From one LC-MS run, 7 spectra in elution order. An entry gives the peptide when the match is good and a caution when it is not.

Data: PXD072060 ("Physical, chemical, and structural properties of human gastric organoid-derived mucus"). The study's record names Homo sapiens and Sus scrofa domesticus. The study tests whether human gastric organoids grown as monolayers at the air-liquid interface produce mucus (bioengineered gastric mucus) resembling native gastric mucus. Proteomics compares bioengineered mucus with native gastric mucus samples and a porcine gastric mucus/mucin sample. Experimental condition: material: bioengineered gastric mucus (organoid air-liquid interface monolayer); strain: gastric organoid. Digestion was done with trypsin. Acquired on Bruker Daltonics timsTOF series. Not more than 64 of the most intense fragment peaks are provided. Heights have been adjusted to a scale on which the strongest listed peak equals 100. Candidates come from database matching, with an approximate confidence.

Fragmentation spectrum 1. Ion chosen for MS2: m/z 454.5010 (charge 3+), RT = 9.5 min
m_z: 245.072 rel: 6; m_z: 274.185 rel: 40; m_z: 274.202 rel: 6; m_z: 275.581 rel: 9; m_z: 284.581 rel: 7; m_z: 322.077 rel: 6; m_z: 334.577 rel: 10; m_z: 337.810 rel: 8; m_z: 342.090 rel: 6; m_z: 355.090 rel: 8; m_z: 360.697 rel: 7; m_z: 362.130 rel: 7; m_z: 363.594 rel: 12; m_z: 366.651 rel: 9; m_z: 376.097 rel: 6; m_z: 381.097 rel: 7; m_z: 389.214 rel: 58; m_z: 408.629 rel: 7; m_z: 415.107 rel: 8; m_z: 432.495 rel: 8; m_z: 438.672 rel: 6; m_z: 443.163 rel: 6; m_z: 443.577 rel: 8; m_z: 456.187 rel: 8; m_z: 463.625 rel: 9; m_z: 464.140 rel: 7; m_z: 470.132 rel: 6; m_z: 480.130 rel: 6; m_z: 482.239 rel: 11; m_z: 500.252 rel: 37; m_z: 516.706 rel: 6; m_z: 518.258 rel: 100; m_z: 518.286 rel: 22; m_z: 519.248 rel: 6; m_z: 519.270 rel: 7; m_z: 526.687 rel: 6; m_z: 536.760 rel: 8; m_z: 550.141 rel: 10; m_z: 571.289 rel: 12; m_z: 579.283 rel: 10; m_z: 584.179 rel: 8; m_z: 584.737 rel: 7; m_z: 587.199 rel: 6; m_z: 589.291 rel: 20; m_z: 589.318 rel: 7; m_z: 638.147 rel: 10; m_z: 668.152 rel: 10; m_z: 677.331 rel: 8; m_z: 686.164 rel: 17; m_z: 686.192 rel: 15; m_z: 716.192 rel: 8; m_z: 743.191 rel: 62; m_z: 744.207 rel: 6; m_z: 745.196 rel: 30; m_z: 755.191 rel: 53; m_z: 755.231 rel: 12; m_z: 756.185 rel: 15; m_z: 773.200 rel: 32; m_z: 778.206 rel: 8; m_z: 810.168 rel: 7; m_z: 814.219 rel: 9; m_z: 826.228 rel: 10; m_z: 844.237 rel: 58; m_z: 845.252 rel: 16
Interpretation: C(cam)DSSPDSAEDVR with an aluminium ion in place of three protons (+23.958 Da); the site is not settled
Probability correct: 40%
Observed mass: 1360.481 Da
Assigned peaks:
- y(2), 274.185
- y(3), 389.214
- y(4), 518.258
- y(5), 589.291
- b(6), 686.164
- b(7), 773.200
- b(8), 844.237
- y(4)-H2O, 500.252
- y(5)-H2O, 571.289
- b(6)-H2O, 668.152
- b(7)-H2O, 755.191
- b(8)-H2O, 826.228

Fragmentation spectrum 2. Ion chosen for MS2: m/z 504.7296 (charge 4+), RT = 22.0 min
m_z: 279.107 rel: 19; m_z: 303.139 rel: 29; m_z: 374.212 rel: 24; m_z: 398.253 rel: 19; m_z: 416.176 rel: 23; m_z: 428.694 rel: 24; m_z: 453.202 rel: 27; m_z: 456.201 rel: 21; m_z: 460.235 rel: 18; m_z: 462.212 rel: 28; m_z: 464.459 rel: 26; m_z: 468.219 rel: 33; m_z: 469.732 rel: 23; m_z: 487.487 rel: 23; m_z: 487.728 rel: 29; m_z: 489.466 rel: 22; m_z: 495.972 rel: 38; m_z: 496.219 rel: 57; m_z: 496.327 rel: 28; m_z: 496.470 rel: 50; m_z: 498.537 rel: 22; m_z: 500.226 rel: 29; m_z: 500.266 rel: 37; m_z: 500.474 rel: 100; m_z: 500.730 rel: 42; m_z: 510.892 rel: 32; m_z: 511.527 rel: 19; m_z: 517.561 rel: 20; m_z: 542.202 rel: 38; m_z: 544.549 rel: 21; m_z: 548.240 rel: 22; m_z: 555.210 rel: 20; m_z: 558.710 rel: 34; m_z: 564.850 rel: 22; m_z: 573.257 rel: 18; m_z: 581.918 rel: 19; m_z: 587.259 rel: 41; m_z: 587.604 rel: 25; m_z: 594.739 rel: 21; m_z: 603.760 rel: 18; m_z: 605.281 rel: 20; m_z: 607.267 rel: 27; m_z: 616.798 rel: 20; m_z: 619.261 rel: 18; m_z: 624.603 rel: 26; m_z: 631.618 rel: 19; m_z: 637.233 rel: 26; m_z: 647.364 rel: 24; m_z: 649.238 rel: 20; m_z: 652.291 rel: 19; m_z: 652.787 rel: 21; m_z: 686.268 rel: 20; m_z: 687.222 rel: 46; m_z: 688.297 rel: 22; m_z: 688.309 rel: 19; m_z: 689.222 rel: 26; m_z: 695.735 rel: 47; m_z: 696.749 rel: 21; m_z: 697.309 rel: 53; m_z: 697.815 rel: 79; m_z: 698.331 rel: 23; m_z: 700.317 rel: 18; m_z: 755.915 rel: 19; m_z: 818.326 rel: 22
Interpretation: not identified
Observed mass: 2014.889 Da

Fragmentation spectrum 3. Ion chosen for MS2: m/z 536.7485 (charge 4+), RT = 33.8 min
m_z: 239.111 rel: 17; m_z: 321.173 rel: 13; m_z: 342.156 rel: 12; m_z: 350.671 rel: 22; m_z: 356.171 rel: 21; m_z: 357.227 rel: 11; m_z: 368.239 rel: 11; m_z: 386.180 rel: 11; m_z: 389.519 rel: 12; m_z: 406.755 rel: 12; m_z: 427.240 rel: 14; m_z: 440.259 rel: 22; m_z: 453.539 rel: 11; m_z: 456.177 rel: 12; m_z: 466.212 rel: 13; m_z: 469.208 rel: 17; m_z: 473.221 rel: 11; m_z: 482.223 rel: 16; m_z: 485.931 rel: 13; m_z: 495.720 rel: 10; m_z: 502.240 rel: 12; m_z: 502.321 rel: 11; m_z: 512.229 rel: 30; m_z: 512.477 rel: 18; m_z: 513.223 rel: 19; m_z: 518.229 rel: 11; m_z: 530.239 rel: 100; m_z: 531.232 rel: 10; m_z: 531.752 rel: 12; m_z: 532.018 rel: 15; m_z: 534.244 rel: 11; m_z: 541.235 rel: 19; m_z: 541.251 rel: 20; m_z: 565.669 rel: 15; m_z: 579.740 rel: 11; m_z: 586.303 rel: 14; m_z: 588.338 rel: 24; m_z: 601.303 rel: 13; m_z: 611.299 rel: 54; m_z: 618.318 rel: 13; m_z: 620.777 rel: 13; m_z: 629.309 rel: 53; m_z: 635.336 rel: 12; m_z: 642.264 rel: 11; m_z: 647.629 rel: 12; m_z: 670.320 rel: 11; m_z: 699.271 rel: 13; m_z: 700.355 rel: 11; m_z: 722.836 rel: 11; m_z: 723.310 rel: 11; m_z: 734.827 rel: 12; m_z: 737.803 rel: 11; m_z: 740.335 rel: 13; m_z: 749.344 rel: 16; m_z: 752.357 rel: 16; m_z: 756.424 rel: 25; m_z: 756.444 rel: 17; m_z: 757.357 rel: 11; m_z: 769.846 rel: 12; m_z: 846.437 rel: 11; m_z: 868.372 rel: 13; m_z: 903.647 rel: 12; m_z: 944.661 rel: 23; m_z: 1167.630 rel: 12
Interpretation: HTFSGVASVESSSGEAFHVGK, carrying an aluminium ion in place of three protons (+23.958 Da) at an undetermined site
Probability correct: 40%
Observed mass: 2142.965 Da
Assigned peaks:
- y(4), 440.259
- y(14)²⁺, 722.836
- y(14)³⁺, 482.223
- b(2), 239.111
- b(3), 386.180
- b(4), 473.221
- b(5), 530.239
- b(6), 629.309
- b(7), 700.355
- b(7)²⁺, 350.671
- b(19)³⁺, 647.629
- y(6)-NH3²⁺, 321.173
- y(12)-H2O²⁺, 620.777
- y(15)-H2O²⁺, 749.344
- b(5)-H2O, 512.229
- b(6)-H2O, 611.299
- int(AFH), 356.171

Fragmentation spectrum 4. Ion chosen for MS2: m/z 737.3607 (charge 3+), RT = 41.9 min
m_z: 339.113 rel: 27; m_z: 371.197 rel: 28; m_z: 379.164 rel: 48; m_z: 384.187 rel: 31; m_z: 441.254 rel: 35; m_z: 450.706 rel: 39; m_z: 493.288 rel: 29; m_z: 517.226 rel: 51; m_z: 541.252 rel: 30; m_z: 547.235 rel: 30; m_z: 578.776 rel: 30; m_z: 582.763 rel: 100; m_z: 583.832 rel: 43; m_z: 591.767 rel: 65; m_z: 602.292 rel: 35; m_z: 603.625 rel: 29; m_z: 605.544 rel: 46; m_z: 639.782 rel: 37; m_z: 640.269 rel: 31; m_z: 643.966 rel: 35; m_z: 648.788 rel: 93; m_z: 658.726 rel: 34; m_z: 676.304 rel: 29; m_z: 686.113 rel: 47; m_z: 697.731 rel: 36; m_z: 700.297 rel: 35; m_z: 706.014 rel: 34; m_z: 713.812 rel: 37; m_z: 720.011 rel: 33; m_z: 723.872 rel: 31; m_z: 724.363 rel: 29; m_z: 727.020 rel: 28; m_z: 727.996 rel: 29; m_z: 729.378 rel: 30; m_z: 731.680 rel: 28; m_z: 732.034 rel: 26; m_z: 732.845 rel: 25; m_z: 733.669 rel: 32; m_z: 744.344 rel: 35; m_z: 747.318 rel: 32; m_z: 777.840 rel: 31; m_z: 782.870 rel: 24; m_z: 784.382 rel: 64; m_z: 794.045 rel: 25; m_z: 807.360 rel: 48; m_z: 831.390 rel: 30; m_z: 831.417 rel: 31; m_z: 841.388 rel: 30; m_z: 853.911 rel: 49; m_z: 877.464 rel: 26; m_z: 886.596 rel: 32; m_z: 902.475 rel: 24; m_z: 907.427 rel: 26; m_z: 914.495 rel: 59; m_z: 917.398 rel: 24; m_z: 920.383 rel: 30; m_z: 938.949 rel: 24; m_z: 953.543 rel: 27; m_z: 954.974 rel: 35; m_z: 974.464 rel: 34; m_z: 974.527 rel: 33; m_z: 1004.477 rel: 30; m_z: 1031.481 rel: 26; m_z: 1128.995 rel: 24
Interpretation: VSAGN(deam)GGSSLSYTNPAVAATSANL
Probability correct: 50%
Observed mass: 2209.060 Da
Assigned peaks:
- y(10), 914.495
- b(10), 831.390
- y(8)-NH3, 729.378
- b(9)-H2O, 700.297
- p-NH3³⁺, 731.680

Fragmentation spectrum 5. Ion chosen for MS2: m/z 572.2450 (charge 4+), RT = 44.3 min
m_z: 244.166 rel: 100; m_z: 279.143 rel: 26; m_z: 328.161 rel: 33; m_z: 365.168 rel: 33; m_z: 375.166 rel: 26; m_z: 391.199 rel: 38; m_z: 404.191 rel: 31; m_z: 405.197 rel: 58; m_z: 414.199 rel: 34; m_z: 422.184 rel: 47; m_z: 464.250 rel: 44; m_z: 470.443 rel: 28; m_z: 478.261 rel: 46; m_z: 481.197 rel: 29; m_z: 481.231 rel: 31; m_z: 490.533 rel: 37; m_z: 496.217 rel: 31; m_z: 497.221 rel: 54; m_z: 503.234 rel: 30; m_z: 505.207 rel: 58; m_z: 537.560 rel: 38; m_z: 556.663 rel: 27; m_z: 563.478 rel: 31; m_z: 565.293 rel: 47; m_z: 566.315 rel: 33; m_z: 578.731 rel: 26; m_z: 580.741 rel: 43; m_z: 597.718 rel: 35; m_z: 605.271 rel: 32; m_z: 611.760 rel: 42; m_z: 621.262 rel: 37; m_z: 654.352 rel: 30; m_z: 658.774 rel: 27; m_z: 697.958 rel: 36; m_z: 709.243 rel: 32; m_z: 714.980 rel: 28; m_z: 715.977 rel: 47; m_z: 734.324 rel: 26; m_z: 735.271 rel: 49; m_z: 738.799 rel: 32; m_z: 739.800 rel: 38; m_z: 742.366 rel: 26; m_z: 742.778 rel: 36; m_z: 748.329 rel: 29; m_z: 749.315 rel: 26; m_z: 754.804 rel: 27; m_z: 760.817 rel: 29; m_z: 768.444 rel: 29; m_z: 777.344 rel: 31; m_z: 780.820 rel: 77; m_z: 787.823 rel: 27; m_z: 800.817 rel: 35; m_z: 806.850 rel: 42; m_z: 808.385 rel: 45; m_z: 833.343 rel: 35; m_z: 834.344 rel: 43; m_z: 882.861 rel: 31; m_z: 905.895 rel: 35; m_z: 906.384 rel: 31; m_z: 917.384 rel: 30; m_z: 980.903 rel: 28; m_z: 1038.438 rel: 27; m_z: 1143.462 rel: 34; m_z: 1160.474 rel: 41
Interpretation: AAANFFSASC(cam)VPC(cam)ADQSSFPK with an aluminium ion in place of three protons (+23.958 Da); the site is not settled
Probability correct: 40%
Observed mass: 2284.951 Da
Assigned peaks:
- y(2), 244.166
- y(4), 478.261
- y(5), 565.293
- y(10), 1160.474
- y(10)²⁺, 580.741
- y(16)²⁺, 906.384
- b(4), 328.161
- y(11)-H2O²⁺, 621.262
- y(14)-NH3²⁺, 780.820
- b(6)-NH3, 605.271
- int(AANF), 404.191
- int(NFFS), 496.217

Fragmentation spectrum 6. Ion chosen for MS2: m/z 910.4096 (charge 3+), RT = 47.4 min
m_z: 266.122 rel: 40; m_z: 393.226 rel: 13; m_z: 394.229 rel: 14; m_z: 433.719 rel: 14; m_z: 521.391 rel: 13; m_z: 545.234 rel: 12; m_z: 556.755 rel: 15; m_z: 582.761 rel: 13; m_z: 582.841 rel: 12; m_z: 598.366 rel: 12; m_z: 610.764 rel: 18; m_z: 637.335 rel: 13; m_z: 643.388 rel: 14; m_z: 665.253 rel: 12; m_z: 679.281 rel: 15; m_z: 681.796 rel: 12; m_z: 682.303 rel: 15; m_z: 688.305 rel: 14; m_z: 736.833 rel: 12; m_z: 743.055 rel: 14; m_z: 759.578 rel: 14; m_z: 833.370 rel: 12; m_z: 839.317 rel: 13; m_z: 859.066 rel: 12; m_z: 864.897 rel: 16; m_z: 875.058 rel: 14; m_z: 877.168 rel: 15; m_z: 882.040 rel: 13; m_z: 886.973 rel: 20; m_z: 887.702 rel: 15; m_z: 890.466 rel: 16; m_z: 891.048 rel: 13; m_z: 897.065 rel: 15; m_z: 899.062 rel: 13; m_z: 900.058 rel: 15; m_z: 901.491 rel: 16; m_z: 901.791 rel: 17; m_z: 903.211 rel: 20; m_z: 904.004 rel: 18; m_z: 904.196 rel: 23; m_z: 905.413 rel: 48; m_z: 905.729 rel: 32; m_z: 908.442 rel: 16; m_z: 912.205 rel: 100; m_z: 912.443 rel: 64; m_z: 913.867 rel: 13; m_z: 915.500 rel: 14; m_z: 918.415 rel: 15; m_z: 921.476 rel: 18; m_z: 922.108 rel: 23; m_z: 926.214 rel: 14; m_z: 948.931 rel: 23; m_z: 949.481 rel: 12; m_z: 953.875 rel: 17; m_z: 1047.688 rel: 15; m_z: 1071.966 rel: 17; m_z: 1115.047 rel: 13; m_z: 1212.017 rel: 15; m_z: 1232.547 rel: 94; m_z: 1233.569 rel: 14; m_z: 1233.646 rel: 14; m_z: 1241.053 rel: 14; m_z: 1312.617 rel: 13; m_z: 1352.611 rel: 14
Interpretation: unknown
Observed mass: 2728.207 Da

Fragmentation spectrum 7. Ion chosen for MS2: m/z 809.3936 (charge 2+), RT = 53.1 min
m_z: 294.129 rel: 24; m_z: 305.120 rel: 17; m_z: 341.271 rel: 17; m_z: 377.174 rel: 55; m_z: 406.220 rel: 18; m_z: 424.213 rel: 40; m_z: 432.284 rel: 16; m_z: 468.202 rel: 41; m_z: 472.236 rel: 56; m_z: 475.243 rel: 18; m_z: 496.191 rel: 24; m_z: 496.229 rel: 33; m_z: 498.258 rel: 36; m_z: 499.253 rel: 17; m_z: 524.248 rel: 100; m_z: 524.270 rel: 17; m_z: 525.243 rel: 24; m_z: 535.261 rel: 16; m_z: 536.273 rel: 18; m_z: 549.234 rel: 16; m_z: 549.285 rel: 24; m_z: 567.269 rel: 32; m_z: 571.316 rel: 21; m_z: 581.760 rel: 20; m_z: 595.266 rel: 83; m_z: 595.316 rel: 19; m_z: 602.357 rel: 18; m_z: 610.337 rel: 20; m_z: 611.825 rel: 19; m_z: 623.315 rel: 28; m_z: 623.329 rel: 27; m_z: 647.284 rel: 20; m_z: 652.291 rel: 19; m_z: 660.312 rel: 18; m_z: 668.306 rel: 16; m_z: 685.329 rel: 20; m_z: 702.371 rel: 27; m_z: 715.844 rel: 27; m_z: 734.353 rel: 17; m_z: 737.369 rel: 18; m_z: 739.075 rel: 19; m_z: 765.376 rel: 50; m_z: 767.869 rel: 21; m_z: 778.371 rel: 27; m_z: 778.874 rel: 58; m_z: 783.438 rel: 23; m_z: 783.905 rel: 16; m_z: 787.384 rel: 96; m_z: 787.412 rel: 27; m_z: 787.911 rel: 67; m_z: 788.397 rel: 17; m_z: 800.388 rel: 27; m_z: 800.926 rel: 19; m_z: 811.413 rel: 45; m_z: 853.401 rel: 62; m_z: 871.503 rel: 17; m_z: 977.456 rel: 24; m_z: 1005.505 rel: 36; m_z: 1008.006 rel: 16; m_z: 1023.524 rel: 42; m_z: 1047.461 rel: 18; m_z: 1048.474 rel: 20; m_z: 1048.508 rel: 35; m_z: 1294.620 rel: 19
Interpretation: SVLGDVGITEVFSDR + an aluminium ion in place of three protons (+23.958 Da) (site open)
Probability correct: 90%
Protein: Alpha-1-antiproteinase (SERPINA1, P34955); Observed mass: 1616.773 Da
Assigned peaks:
- y(3), 377.174
- y(4), 524.248
- y(5), 623.315
- y(7), 853.401
- y(9), 1023.524
- b(5), 496.191
- b(6), 595.266
- b(7), 652.291
- b(8), 765.376
- y(6)-H2O, 734.353
- y(8)-NH3²⁺, 475.243
- y(9)-H2O, 1005.505
- b(10)-H2O, 977.456
- a(5), 468.202
- a(6), 567.269
- p-H2O²⁺, 800.388